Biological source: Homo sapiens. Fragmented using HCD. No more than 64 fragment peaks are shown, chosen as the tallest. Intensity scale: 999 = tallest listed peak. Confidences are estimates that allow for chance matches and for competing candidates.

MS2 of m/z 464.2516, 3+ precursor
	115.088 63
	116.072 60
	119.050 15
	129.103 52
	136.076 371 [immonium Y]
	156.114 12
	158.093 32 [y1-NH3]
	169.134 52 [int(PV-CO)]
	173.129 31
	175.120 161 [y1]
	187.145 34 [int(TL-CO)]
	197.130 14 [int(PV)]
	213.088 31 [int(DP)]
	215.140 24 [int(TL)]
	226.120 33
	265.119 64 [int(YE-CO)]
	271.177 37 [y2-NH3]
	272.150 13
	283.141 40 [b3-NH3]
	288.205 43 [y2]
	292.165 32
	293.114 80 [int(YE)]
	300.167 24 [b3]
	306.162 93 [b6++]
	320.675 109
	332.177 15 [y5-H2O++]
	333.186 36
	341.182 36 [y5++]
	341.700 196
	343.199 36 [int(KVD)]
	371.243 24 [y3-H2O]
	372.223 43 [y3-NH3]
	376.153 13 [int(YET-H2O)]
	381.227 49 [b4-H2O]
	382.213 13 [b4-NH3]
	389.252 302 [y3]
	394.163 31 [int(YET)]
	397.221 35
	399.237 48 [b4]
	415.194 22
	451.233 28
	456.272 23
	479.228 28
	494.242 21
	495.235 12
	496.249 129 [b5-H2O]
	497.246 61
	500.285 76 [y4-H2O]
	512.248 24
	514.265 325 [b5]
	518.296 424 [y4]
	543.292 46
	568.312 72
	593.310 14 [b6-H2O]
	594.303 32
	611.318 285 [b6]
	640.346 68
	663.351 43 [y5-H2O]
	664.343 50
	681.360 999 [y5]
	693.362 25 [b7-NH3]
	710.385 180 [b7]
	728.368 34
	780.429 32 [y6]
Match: GNKVDPVYETLR - almost certain, 99%
Elemental formula: C61H99N17O20 | Precursor error: +5.6 ppm | Bonds covered: 9 of 11 | Protein: SH3 and cysteine-rich domain-containing protein (STAC, Q99469) | Location: 193-204 | Taxon: Homo sapiens | Neutral mass: 1389.733 Da